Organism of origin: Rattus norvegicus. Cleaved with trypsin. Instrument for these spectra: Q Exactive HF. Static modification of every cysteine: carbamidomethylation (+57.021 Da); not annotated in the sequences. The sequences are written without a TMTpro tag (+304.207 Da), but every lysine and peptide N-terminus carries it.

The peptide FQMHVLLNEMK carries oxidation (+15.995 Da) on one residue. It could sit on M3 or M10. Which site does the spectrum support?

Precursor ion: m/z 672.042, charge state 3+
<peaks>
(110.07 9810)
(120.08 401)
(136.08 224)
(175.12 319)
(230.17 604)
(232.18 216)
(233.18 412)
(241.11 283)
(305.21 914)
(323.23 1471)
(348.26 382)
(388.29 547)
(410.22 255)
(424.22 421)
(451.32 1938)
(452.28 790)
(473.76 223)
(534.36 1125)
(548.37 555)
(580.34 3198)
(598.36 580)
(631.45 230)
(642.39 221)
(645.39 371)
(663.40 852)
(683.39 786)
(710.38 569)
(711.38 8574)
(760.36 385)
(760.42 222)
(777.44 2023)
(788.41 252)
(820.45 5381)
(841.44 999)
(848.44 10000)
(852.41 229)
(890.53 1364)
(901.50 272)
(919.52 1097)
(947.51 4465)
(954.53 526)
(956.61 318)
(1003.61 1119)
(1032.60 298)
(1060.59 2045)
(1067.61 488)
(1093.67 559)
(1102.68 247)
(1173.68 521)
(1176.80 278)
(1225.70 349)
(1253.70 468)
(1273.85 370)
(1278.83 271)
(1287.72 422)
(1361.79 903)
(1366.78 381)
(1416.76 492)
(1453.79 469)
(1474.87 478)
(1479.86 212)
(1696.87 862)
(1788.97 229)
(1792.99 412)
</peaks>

The modification is assigned to M10: FQMHVLLNEM[Oxidation]K. The site that agrees with b3 at 711.38, b4 at 848.44 and b5 at 947.51 is M10 and not M3.

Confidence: 0.99
Matched peaks:
| m/z | ion |
|---|---|
| 110.07 | imm. H |
| 120.08 | imm. F |
| 305.21 | cleaved tag |
| 451.32 | y1 |
| 452.28 | b1 |
| 534.36 | y2-CH4SO |
| 580.34 | b2 |
| 598.36 | y2 |
| 663.40 | y3-CH4SO |
| 683.39 | a3 |
| 711.38 | b3 |
| 777.44 | y4-CH4SO |
| 820.45 | a4 |
| 841.44 | y4 |
| 848.44 | b4 |
| 890.53 | y5-CH4SO |
| 919.52 | a5 |
| 947.51 | b5 |
| 954.53 | y5 |
| 1003.61 | y6-CH4SO |
| 1032.60 | a6 |
| 1060.59 | b6 |
| 1067.61 | y6 |
| 1102.68 | y7-CH4SO |
| 1173.68 | b7 |
| 1287.72 | b8 |
| 1416.76 | b9 |